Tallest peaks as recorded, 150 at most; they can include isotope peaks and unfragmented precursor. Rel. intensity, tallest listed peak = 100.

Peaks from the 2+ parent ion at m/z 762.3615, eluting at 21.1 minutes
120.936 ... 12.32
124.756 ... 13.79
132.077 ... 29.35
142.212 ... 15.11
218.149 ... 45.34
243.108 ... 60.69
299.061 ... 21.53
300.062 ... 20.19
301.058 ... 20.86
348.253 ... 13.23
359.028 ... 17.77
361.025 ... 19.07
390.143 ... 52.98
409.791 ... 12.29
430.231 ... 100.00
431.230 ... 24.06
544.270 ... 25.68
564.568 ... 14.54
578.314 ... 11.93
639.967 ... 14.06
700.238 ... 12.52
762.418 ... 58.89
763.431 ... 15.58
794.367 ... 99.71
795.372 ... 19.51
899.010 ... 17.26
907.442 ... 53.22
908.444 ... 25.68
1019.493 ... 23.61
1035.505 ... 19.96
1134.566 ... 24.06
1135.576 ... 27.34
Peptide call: NQM[+15.9949]VQISYNPDAK (near certain)
Modified residues: oxidation on M3
Elemental formula: C64H102N18O23S
Monoisotopic mass: 1522.7086 Da
Share of listed intensity explained: 61%
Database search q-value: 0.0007
Observed mass: 1522.708 Da
Peak annotations:
ion	m/z
y2	218.149
y4	430.231
y5	544.270
y7	794.367
y8	907.442
y9	1035.505
y10	1134.566
b2	243.108
b3	390.143
y4 13C	431.230
y7 13C	795.372
y8 13C	908.444
y10 13C	1135.576

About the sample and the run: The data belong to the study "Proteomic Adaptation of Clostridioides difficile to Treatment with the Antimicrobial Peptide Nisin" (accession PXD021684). The sample originates from Clostridioides difficile 630. The study follows the proteome of Clostridioides difficile 630Δerm adapting to a sublethal dose of the antimicrobial peptide nisin. Cultures in three biological replicates were sampled before treatment and 90 and 180 min after nisin addition. Cytosolic and membrane-enriched fractions were analysed separately by gel-based LC-MS/MS. The sample: strain: 630Δerm; genotype: wild type; material: cells; medium: brain heart infusion; treatment: none (control, before nisin); time: 0 min; extract: membrane fraction; method: Q Exactive, top10 DDA. enzyme=trypsin. Precursors were fragmented using HCD.